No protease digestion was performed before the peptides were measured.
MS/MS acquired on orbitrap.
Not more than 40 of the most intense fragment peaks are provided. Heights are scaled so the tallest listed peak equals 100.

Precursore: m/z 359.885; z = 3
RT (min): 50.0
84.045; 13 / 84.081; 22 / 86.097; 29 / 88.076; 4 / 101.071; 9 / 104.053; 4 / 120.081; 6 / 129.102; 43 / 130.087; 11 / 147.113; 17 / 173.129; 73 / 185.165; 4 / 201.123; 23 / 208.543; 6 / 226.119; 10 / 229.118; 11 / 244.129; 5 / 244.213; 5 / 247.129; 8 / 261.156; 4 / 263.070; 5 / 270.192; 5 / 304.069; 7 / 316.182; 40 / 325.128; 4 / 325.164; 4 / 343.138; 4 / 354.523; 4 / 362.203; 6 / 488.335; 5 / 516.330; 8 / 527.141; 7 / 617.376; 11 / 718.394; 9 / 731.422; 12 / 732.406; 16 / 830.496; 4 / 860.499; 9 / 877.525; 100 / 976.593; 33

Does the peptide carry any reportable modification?
No, none.

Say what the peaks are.
m/z 147.113: y1
m/z 261.156: y2
m/z 362.203: y3
m/z 877.525: y7
m/z 976.593: y8
m/z 201.123: b2
m/z 617.376: b5
m/z 129.102: y1-H2O
m/z 130.087: y1-NH3
m/z 244.129: y2-NH3
m/z 860.499: y7-NH3
m/z 173.129: a2
m/z 270.192: int IR
m/z 516.330: int VIRF
m/z 84.081: immonium K-NH3
m/z 86.097: immonium L/I
m/z 120.081: immonium F

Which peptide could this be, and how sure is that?
TVIRFVTNK
Est. probability: 99%

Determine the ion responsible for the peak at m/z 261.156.
m/z 261.156 is labelled y2, which refers to the last 2 residues (NK), charge 1+.

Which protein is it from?
ETS domain-containing protein Elk-3 (ELK3, P41970), residues 181 to 189.